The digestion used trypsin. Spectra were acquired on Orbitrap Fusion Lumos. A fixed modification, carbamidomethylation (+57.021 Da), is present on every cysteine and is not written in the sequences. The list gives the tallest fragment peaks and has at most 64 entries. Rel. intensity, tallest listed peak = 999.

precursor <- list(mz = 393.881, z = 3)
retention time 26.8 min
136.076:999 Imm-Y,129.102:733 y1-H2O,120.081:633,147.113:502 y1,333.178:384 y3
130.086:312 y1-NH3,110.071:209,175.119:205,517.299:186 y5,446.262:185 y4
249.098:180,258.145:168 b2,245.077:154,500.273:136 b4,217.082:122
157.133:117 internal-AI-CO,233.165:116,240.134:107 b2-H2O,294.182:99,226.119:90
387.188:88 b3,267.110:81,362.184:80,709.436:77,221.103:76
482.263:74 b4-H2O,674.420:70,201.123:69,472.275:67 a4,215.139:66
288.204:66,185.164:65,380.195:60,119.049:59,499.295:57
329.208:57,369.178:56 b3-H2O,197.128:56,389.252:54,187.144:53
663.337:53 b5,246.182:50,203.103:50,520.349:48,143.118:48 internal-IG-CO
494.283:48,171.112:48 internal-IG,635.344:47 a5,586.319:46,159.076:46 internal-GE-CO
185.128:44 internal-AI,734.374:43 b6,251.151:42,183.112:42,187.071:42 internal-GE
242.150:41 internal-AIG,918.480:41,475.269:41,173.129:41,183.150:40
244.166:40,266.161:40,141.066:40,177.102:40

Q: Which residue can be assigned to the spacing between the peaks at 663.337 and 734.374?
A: Peak-to-peak difference 71.037; matches alanine (A), residue mass 71.037.

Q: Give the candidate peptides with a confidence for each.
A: KEEIYAIGEK, 99%

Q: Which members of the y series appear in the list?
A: y1, y3, y4 and y5.

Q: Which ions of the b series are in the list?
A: b2, b3, b4, b5 and b6.

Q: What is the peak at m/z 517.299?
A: m/z 517.299 is identified as y5, representing the last 5 residues (AIGEK), charge 1+.